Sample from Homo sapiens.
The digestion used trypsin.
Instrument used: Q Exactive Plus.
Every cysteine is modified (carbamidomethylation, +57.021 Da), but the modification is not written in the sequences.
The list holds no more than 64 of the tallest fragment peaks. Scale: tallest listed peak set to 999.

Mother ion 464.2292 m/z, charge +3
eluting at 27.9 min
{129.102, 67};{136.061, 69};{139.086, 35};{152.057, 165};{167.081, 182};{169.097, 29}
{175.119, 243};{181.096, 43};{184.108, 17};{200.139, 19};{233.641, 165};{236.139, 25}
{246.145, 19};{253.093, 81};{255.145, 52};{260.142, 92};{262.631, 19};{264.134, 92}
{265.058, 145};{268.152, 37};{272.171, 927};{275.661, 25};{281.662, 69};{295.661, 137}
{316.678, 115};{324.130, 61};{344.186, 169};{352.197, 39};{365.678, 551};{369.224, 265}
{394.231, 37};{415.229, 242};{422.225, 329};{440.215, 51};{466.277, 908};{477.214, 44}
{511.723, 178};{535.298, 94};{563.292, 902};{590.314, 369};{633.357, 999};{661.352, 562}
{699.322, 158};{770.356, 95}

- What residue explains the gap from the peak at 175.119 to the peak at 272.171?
  The spacing comes out at 97.052. That corresponds to proline (P), residue mass 97.053.

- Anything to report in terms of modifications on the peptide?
  Yes, it carries phosphorylation on S9.

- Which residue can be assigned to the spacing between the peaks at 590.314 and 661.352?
  The spacing of 71.038 matches alanine (A), whose residue mass is 71.037.

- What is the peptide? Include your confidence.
  - RHGAPAAPS[Phospho]PPPR: secure

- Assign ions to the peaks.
  m/z 169.097: int AP
m/z 175.119: y1
m/z 233.641: y4²⁺
m/z 255.145: y2-NH3
m/z 260.142: b5²⁺
m/z 265.058: int PS[Phospho]
m/z 268.152: y5-H3PO4²⁺
m/z 272.171: y2
m/z 295.661: b6²⁺
m/z 316.678: y6-H3PO4²⁺
m/z 352.197: y3-NH3
m/z 369.224: y3
m/z 394.231: a4
m/z 422.225: b4
m/z 466.277: y4
m/z 535.298: y5-H3PO4
m/z 590.314: b6
m/z 633.357: a7
m/z 661.352: b7

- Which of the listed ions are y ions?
  y1, y2, y3 and y4.

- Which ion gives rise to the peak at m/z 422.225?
  The peak at m/z 422.225 is the ion b4, which here means the first 4 residues (RHGA), charge 1+.